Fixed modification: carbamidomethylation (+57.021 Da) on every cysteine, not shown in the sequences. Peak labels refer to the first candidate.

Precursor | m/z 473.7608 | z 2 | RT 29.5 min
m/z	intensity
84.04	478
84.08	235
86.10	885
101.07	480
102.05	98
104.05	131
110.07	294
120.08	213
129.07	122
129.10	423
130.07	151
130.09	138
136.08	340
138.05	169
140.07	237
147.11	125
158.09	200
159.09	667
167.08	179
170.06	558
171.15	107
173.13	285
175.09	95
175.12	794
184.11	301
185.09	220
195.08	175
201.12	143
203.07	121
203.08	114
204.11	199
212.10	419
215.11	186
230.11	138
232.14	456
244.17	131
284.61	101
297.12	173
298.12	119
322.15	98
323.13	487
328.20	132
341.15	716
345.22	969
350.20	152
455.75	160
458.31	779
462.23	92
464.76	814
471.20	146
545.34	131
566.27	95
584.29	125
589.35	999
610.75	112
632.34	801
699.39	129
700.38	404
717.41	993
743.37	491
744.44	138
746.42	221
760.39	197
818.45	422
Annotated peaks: {"y1 +R": 175.12, "y2 +G": 232.14, "y3 +L": 345.22, "y4 +I": 458.31, "y5 +M": 589.35, "y6 +Q": 717.41, "y7 +T": 818.45, "b2 +QT": 230.11, "y1-NH3": 158.09, "y2-NH3": 215.11, "y3-NH3": 328.20, "y6-NH3": 700.38, "b2-H2O": 212.10, "b3-NH3": 341.15, "b4-H2O": 471.20, "b5-H2O": 584.29, "a1": 101.07, "parent-H2O^2": 464.76, "Imm-Q-NH3": 84.04, "Imm-L/I": 86.10, "Imm-M": 104.05}
Best match: QTQMILGR - almost certain
Calculated monoisotopic mass: 945.5066 Da
Precursor mass error: +0.5 ppm
Intensity explained: 53%
Cleavages seen: 7 of 7
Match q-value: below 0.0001
Species: Toxoplasma gondii
Observed mass: 945.507 Da

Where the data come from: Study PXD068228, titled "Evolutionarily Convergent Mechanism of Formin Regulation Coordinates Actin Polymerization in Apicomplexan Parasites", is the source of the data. The sample under study is from Toxoplasma gondii ME49. Sample details: strain: ME49; extract: in-gel tryptic digest. Protease: trypsin. Mass spectrometer used: Orbitrap Eclipse.